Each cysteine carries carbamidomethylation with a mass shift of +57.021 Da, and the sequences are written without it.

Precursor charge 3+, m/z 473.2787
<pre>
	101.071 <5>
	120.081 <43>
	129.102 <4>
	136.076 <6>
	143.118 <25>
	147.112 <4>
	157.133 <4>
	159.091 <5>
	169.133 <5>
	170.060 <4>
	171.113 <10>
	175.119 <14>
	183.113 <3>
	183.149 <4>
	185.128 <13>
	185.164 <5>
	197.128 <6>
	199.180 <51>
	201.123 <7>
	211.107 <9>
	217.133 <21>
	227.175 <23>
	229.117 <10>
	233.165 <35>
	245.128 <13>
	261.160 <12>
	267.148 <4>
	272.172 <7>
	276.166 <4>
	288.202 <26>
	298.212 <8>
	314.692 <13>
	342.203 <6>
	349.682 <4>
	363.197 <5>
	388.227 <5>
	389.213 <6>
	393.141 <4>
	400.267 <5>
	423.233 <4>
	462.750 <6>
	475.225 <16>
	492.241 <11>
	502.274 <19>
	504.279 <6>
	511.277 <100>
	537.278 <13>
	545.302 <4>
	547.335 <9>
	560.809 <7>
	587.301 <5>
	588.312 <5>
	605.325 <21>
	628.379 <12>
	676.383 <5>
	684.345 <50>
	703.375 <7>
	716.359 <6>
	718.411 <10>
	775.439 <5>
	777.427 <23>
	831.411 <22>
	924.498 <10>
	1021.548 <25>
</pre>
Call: ILAVPFTEFKPR
Reliability: very strong
Other contenders: none
Intensity explained: 55%
Bonds covered: 10 of 11
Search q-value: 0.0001
Peak identities: Imm-F = 120.08 | int AV-CO = 143.12 | int LA-CO = 157.13 | int VP-CO = 169.13 | int AV = 171.11 | y1 = 175.12 | int LA = 185.13 | int VP = 197.13 | a2 = 199.18 | int PF-CO = 217.13 | b2 = 227.18 | int PF = 245.13 | y2 = 272.17 | b3 = 298.21 | y6++ = 389.21 | y3 = 400.27 | y7++ = 462.75 | y8-H2O++ = 502.27 | y8++ = 511.28 | y4 = 547.34 | y9++ = 560.81 | y5 = 676.38 | y6 = 777.43 | y7 = 924.50 | y8 = 1021.55

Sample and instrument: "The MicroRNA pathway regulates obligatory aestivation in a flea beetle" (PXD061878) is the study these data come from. The sample comes from Psylliodes chrysocephalus. Experimental condition: material: whole body, adult females (pool of 4). The protein sample was treated with trypsin for digestion. Peptides were fragmented with HCD and the spectra were recorded on Q Exactive.